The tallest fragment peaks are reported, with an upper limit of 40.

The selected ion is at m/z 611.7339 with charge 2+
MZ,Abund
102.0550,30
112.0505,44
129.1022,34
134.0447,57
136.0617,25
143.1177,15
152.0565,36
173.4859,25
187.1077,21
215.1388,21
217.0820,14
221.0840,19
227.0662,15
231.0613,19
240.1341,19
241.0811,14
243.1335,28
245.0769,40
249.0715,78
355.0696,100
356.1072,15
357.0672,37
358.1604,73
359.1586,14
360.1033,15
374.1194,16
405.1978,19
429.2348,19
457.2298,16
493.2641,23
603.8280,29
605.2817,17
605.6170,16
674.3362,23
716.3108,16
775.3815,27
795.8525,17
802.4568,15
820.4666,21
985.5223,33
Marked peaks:
* 134.0447 = y1
* 249.0715 = y2
* 243.1335 = b2
* 358.1604 = b3
* 457.2298 = b4
* 716.3108 = b7
* 231.0613 = y2-H2O
* 360.1033 = y3-H2O
* 215.1388 = a2
* 429.2348 = a4
* 356.1072 = internal-DEE-H2O
* 359.1586 = internal-DVGS
* 374.1194 = internal-DEE
* 102.0550 = immonium E
ID: IEDVGSDEEDD
Estimated confidence: very strong
Modifications: none | Formula: C47H71N11O27 | Theoretical neutral mass: 1221.4521 Da | Precursor error: +0.9 ppm | Intensity explained: 37% | Bonds covered: 6 of 10 | Measured neutral mass: 1221.453 Da | Order not shown by the fragments: I1-E2, G5-D7

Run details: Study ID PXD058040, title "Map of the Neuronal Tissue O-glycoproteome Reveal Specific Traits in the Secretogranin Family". Sample from Homo sapiens. Sample details: strain: SH-SY5Y; material: conditioned culture medium (secretome); genotype: wild type; medium: serum-free RPMI. Digestion protease: trypsin. The instrument was Orbitrap Fusion, and the fragmentation method was HCD.